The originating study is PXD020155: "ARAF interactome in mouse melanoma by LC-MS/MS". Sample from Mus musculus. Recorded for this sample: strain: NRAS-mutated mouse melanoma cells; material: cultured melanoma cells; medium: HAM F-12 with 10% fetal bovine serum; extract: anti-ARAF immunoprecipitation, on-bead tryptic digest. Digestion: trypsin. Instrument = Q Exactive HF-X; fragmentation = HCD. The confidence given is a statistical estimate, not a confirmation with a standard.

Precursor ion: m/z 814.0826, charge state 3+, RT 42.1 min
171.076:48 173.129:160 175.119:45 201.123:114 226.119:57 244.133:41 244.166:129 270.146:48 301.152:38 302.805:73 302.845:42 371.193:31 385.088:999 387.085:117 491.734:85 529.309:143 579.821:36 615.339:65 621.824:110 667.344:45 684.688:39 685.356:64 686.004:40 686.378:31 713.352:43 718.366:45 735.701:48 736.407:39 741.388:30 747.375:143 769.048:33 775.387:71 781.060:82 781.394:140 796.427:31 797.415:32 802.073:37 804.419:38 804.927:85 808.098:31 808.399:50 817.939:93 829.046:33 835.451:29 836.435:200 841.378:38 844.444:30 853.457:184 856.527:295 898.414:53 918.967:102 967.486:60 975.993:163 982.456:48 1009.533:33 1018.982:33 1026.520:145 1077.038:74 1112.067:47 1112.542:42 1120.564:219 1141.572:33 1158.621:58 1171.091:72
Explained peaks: 173.129 a(2) | 201.123 b(2) | 244.166 y(2) | 270.146 b(3)-H2O | 371.193 b(4)-H2O | 579.821 y(11)^2+ | 615.339 y(12)^2+ | 718.366 y(20)^3+ | 736.407 y(14)^2+ | 747.375 y(21)^3+ | 781.060 y(22)^3+ | 781.394 y(22)^3+ M+1 | 808.399 p-NH3^3+ | 817.939 y(15)^2+ | 844.444 y(16)-H2O^2+ | 853.457 y(16)^2+ | 918.967 b(17)^2+ | 967.486 y(18)-NH3^2+ | 975.993 y(18)^2+ | 1026.520 y(19)^2+ | 1077.038 y(20)^2+ | 1112.067 y(21)-NH3^2+ | 1120.564 y(21)^2+ | 1158.621 y(11) | 1171.091 y(22)^2+
Candidate: VTSTTNMAYNKAPRPFGSVSSPK (confidence 0.99)
PTMs: none | Elemental formula: C106H170N30O34S | Monoisotopic mass: 2439.2216 Da | Matched intensity: 41% | Bonds covered: 12 of 22 | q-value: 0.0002 | Precursor neutral mass: 2439.226 Da | Residues the ladder does not order: N6-M7, N10-K11, P13-G17, S18-S21, P22-K23